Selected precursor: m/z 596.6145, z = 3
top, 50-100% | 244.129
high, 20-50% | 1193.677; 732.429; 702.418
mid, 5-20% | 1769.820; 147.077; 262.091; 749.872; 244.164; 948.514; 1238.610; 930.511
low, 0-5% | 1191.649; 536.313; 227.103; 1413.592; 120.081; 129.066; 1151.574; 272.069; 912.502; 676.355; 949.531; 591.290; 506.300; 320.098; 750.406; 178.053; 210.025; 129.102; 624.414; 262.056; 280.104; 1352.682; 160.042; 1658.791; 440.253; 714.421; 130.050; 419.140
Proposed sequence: EC(cam)FLSHKDDSPDLPK
Posterior probability: 0.90
Mods: carbamidomethylation on C2
Elemental formula: C77H118N20O27S
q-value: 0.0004
Protein: Albumin (ALB, P02769)
Observed mass: 1786.822 Da
Peptide ends: one end was not made by the enzyme
Peaks accounted for: y13^2 749.872, y2 244.164, y11 1238.610, b12-H2O 1413.592, F immonium 120.081, y10 1151.574, b2-H2O 272.069, y12^2 676.355, y1-H2O 129.102, y14 1658.791, b3-H2O 419.140

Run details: The origin of the sample is Homo sapiens. The sample: strain: HEK293T; material: cell lysate immunoprecipitate; genotype: overexpression of tagged ZMYND8, ubiquitin and SPOP. The peptides come from proteins digested with trypsin. The instrument in this experiment was LTQ Orbitrap Elite. The software merged each recognised isotope cluster into one peak at charge 1.